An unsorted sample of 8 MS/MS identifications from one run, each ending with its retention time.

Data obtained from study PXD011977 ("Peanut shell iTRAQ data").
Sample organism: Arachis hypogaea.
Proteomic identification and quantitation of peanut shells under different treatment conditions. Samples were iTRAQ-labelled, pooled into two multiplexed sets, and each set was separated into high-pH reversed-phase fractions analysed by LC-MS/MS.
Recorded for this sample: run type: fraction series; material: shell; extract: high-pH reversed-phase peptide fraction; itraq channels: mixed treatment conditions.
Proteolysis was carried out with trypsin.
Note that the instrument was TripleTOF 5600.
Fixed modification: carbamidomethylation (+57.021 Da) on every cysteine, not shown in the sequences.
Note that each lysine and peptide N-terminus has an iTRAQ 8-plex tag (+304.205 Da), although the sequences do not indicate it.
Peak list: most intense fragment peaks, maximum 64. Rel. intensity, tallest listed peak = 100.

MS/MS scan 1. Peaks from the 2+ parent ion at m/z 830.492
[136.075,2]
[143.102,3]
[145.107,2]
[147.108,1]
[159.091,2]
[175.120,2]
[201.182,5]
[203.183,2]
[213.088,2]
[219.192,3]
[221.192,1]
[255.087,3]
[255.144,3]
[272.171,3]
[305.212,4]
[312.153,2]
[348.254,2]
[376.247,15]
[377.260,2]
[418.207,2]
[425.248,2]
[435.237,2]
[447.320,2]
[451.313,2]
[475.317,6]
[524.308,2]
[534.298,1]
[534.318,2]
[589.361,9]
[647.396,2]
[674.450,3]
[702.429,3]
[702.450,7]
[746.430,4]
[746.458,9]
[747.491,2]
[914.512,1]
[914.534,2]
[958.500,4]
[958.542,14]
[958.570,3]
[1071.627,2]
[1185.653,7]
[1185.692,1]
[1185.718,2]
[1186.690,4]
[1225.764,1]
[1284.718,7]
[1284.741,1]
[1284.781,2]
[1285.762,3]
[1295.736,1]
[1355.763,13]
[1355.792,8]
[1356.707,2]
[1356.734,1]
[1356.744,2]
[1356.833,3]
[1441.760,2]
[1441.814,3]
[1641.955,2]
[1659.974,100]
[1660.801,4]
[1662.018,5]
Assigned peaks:
- 136.075: immonium Y
- 175.120: y1
- 255.144: y2-NH3
- 272.171: y2
- 305.212: intact tag
- 348.254: a1
- 376.247: b1
- 418.207: y3-NH3
- 435.237: y3
- 447.320: a2
- 475.317: b2
- 524.308: int PDVIV
- 534.298: y4
- 589.361: b3
- 647.396: y5
- 674.450: a4
- 702.450: b4
- 746.458: y6
- 914.534: b6
- 958.542: y8
- 1071.627: y9
- 1185.653: y10
- 1225.764: b9
- 1284.741: y11
- 1659.974: precursor
Top candidate: AVNIPDVIVYPR
How sure: 99%
Elution time: 31.9 minutes

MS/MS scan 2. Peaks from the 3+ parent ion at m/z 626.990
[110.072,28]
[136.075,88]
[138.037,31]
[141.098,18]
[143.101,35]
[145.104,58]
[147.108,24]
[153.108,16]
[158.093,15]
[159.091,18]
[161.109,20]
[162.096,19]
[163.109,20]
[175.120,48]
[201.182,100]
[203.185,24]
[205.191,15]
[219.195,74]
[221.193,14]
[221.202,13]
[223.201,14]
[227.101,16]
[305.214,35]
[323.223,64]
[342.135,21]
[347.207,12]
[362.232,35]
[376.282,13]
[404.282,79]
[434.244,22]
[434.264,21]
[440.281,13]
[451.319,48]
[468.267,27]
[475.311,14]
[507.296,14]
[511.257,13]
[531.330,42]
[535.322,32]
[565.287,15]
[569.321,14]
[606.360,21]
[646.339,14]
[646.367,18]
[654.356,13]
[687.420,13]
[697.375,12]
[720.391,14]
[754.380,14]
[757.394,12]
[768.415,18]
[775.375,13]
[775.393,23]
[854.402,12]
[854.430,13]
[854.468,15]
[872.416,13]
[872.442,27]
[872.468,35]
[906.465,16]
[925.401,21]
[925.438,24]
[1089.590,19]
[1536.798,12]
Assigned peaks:
- 158.093: y1-NH3
- 175.120: y1
- 305.214: intact tag
- 347.207: y3
- 376.282: a1
- 404.282: b1
- 531.330: y5
- 535.322: b2
- 606.360: b3
- 646.339: y6
- 720.391: b4
- 757.394: y7-H2O
- 775.393: y7
- 854.430: y8-H2O
- 872.442: y8
- 906.465: b6
Top candidate: VMANADTPEDALTAR
How sure: 99%
Elution time: 20.1 minutes

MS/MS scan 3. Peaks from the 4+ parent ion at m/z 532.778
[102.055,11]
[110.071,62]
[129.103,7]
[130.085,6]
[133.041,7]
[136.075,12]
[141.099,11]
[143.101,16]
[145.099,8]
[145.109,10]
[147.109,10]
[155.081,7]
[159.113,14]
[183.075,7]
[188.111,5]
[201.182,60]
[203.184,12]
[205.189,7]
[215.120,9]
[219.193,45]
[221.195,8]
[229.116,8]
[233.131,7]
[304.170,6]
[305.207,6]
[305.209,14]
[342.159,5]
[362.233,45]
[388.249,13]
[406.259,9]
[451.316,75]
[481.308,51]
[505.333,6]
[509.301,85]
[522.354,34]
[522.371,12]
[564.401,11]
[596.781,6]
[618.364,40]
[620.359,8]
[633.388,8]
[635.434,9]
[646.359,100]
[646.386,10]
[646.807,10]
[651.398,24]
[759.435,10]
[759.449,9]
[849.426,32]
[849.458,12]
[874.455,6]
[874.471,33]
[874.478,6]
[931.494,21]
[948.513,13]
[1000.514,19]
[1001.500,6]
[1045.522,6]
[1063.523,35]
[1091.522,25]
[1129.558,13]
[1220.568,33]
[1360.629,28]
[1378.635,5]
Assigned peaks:
- 102.055: immonium E
- 110.071: immonium H
- 133.041: immonium C(cam)
- 229.116: int ID
- 362.233: b1
- 451.316: y1
- 481.308: a2
- 505.333: y2-NH3
- 509.301: b2
- 522.354: y2
- 618.364: a3
- 633.388: y3-H2O
- 646.359: b3
- 651.398: y3
- 759.449: b4
- 874.471: b5
- 931.494: b6
- 1063.523: a7
- 1091.522: b7
- 1220.568: b8
- 1360.629: b10-H2O
- 1378.635: b10
Top candidate: GFHIDGCEASVEAK
How sure: 99%
Elution time: 14.1 minutes

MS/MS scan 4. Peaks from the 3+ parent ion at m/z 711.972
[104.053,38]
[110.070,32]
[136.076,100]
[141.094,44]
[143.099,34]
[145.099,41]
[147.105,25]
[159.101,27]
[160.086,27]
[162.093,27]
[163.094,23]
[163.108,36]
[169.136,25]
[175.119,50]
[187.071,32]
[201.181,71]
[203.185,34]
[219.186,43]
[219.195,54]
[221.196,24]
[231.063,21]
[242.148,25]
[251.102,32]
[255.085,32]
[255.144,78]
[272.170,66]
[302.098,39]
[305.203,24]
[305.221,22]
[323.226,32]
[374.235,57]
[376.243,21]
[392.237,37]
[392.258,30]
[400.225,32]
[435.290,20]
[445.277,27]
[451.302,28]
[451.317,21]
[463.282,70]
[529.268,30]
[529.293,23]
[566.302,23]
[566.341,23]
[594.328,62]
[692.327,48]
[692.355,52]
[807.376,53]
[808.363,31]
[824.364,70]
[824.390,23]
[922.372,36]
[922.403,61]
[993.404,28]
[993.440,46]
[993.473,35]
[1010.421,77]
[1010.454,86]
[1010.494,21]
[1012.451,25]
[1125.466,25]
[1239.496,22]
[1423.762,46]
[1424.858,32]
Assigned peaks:
- 104.053: immonium M
- 136.076: immonium Y
- 175.119: y1
- 255.144: y2-NH3
- 272.170: y2
- 302.098: int DDA
- 400.225: y3
- 435.290: a2
- 445.277: b2-H2O
- 463.282: b2
- 529.268: y4
- 594.328: b3
- 692.327: y5
- 807.376: y6
- 824.364: b5
- 922.403: y7
- 993.440: y8
- 1010.454: b7
- 1239.496: y10
Top candidate: SAMDDADMADDYEQPR
How sure: 99%
Elution time: 14.8 minutes

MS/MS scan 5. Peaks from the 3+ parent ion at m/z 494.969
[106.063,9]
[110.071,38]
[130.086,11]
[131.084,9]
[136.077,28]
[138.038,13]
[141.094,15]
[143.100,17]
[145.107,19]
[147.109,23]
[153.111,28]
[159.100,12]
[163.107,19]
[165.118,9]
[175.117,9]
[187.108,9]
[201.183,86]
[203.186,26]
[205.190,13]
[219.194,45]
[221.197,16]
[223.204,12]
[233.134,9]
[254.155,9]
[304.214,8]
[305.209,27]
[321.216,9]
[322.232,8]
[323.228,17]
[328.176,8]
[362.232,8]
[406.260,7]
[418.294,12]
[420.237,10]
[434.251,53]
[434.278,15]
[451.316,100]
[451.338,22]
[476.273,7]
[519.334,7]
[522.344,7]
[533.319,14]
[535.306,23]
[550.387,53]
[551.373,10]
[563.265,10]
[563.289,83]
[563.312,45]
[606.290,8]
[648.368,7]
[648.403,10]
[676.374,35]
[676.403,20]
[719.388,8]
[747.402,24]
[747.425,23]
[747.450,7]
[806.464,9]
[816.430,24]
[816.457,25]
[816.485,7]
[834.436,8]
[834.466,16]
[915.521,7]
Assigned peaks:
- 305.209: intact tag
- 406.260: a1
- 434.251: b1
- 451.316: y1
- 535.306: a2
- 550.387: y2
- 563.289: b2
- 676.374: b3
- 747.425: b4
- 816.430: b5-H2O
- 834.436: b5
- 915.521: b6-H2O
Top candidate: EEIASVVK
How sure: 99%
Elution time: 15.7 minutes

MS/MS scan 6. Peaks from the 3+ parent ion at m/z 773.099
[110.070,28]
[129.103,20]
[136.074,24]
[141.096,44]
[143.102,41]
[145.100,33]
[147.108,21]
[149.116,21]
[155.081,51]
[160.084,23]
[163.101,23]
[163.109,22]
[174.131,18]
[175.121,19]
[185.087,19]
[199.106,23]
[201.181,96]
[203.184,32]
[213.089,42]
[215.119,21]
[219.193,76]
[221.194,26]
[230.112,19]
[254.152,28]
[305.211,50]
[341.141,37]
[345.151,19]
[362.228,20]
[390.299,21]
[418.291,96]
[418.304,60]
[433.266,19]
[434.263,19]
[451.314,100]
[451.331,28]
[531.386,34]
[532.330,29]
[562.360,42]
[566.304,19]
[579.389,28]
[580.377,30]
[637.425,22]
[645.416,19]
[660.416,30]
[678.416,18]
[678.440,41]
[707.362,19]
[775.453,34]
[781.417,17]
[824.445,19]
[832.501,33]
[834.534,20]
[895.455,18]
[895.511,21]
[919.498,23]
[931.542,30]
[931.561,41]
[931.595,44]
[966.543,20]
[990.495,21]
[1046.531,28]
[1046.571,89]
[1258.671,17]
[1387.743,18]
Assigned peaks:
- 254.152: int PGV
- 305.211: intact tag
- 390.299: a1
- 418.291: b1
- 451.314: y1
- 531.386: b2
- 562.360: y2-NH3
- 660.416: b3
- 678.440: y3
- 775.453: b4
- 834.534: y5
- 931.542: b6
- 931.595: y6
- 1046.571: b7
- 1258.671: b9
Top candidate: ILEDGVDPDQPGVVQK
How sure: 99%
Elution time: 24.2 minutes

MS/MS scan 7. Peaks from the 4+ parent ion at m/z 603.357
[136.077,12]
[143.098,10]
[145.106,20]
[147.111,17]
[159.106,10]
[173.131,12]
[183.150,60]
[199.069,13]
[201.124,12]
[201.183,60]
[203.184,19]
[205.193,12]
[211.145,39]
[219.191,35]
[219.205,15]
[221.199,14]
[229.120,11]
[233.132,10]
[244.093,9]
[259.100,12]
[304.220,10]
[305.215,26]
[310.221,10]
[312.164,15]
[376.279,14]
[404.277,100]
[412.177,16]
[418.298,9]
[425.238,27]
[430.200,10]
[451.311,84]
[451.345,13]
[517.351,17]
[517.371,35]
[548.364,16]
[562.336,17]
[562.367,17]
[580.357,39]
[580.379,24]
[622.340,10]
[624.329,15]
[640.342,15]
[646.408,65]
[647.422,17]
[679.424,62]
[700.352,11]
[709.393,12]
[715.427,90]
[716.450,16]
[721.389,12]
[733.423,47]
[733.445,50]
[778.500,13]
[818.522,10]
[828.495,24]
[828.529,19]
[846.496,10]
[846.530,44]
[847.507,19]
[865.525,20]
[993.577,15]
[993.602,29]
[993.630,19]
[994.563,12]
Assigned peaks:
- 183.150: int PI-CO
- 201.124: int SI
- 211.145: int PI
- 244.093: int DQ
- 376.279: a1
- 404.277: b1
- 425.238: int PIVD
- 451.311: y1
- 517.371: b2
- 580.357: y2
- 646.408: b3
- 679.424: y3
- 715.427: b4-H2O
- 733.445: b4
- 778.500: y4
- 818.522: a5
- 828.529: b5-H2O
- 846.530: b5
- 847.507: y5-H2O
- 865.525: y5
- 993.577: y6
- 993.602: b6
Top candidate: VLESIFPIVDQSVVEK
How sure: 99%
Elution time: 55.0 minutes

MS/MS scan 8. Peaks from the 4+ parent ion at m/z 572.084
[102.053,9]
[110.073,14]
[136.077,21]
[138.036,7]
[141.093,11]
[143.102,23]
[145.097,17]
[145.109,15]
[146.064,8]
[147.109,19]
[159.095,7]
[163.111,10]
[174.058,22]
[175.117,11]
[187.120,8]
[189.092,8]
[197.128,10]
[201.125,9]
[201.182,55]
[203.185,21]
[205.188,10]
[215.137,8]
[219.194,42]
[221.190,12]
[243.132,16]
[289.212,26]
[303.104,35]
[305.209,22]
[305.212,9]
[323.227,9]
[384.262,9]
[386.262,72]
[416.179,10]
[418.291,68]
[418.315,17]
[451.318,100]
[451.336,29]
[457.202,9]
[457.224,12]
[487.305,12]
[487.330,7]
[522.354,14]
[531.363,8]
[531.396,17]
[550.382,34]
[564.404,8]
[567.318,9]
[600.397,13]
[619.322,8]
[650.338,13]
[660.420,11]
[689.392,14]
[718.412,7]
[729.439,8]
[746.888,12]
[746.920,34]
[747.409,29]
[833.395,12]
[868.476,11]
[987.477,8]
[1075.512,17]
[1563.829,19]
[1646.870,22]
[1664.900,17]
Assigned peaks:
- 102.053: immonium E
- 136.077: immonium Y
- 305.212: intact tag
- 418.291: b1
- 451.318: y1
- 550.382: y2
- 660.420: b3
- 689.392: b9++
- 746.920: b10++
- 868.476: b13++
- 1563.829: b11
- 1646.870: b12-H2O
- 1664.900: b12
Top candidate: ILEGYRPPFDATAVK
How sure: 99%
Elution time: 30.5 minutes